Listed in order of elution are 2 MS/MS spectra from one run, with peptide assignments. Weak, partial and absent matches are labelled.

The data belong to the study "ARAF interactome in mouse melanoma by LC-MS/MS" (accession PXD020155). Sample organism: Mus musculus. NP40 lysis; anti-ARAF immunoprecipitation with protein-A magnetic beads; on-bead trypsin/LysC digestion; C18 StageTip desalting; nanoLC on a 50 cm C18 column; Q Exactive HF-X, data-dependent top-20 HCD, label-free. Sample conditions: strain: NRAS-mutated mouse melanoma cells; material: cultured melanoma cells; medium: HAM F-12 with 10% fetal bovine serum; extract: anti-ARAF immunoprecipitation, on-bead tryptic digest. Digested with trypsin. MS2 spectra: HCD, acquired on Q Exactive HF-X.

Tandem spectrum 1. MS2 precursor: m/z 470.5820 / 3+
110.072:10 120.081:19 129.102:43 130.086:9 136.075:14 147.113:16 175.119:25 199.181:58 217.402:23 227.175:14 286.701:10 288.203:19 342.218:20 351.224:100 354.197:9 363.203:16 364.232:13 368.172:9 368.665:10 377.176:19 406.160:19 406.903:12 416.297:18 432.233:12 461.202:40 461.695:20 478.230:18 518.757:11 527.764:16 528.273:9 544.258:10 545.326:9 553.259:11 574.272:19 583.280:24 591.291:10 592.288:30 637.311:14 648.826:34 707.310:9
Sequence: LIEVDDERKLR with an aluminium ion in place of three protons (+23.958 Da) (unlocalised) (probable, 90%)
Assignments: [(175.119, "y1"), (288.203, "y2"), (416.297, "y3"), (286.701, "y4²⁺"), (351.224, "y5²⁺"), (478.230, "y7²⁺"), (527.764, "y8²⁺"), (592.288, "y9²⁺"), (648.826, "y10²⁺"), (227.175, "b2"), (342.218, "y5-H2O²⁺"), (518.757, "y8-H2O²⁺"), (583.280, "y9-H2O²⁺"), (553.259, "b9-NH3²⁺"), (199.181, "a2")]

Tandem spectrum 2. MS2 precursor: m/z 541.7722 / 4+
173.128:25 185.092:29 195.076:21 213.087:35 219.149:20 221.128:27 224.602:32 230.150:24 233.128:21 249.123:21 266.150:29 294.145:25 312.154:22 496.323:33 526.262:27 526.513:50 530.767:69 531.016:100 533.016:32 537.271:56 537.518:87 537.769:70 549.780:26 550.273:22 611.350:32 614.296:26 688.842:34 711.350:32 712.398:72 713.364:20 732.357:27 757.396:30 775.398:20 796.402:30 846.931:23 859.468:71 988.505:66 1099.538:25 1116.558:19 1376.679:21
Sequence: no confident match